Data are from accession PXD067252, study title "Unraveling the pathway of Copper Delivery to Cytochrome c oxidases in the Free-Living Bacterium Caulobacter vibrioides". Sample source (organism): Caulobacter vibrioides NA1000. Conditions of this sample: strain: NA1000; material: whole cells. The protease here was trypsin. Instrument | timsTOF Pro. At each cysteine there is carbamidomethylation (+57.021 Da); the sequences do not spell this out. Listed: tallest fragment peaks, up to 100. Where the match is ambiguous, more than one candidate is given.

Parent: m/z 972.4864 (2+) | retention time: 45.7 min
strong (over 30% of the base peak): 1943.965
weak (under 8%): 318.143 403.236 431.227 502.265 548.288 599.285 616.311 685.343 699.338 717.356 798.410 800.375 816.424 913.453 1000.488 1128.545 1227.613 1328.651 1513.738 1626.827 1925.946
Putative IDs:
#1 PGYIANTVGASIDHELMR (0.99)
PTMs: none
Calculated mass: 1942.9571 Da
Intensity explained: 96%
Bond coverage: 11 of 17
Cleavage: one end was not made by the enzyme
Stretches of unproven order: P1-Y3, G9-A10, E15-R18
Annotated peaks:
1943.965	precursor
685.343	y5
318.143	b3
1128.545	y10
699.338	b7-H2O
502.265	b5
431.227	b4
403.236	a4
816.424	b8
798.410	b8-H2O
717.356	b7
800.375	y6
1513.738	y14
1227.613	y11
548.288	y4
616.311	b6
1626.827	y15
913.453	y7
599.285	b6-NH3
1328.651	y12
1000.488	y8